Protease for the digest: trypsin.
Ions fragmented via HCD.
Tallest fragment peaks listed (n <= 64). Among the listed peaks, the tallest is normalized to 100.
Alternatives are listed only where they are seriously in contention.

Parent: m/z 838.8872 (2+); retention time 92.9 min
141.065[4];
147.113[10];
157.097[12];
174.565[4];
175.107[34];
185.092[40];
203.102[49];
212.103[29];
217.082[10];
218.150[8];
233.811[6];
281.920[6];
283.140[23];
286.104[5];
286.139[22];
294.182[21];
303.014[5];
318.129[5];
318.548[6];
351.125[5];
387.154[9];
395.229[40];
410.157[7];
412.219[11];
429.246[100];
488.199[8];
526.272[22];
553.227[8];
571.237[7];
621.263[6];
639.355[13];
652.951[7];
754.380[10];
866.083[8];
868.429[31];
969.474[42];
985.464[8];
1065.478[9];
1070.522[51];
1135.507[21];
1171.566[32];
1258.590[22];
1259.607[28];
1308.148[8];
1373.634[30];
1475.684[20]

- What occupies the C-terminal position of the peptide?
  Lysine, symbol K.

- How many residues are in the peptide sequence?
  15 amino acid residues.

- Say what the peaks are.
  147.11 y1 +K, 294.18 y2 +F, 395.23 y3 +T, 526.27 y4 +M, 639.36 y5 +L, 754.38 y6 +D, 868.43 y7 +N, 969.47 y8 +T, 1070.52 y9 +T, 1171.57 y10 +T, 1258.59 y11 +S, 1373.63 y12 +D, 203.10 b2 +TT, 185.09 b2-H2O, 286.14 b3-H2O, 488.20 b5-H2O, 175.11 a2, 217.08 internal TD, 318.13 internal TTD

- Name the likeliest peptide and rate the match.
  TTTDSTTTNDLMTFK
Probability: 99%
Other possibilities: none

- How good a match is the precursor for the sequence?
  Theoretical m/z 838.8878; mass error -0.7 ppm.

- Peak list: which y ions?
  y1, y2, y3, y4, y5, y6, y7, y8, y9, y10, y11 and y12.

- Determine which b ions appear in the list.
  b2.

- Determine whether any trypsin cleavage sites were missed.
  Missed sites: 0.